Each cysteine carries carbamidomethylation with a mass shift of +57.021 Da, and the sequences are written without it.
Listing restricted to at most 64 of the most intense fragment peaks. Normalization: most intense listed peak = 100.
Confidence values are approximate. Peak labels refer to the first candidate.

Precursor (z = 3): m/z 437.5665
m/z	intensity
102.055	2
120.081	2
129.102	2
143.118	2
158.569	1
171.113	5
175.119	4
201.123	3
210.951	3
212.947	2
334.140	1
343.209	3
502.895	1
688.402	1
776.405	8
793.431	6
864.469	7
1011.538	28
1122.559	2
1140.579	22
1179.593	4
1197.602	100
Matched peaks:
175.119 y1 +R
793.431 y6
864.469 y7 +A
1011.538 y8 +F
1140.579 y9 +E
1197.602 y10 +G
171.113 b2 +LG
776.405 y6-NH3
1122.559 y9-H2O
1179.593 y10-H2O
143.118 a2
334.140 internal GEF
102.055 E immonium
120.081 F immonium
Match: LGEFAPTRTYR
Conf.: 0.99
Molecular formula: C59H91N17O17; Explained intensity: 92%; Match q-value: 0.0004; From protein: Small ribosomal subunit protein uS19 (rpsS, P0A7U5); Location: 71-81; Protein's organism: Escherichia coli; Measured neutral mass: 1309.678 Da; Residues the ladder does not order: P6-Y10

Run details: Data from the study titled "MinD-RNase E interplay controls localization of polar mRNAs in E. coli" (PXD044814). The specimen is from Escherichia coli. Sample details: strain: chi1488 (minicell-producing); material: minicells (cell poles); extract: anti-GFP pull-down of MS2-GFP-bound RNA, on-bead tryptic digest. Enzyme used for proteolysis: trypsin. Instrument = Q Exactive Plus. Fragment peaks have been charge-reduced to 1+ wherever their charge could be determined.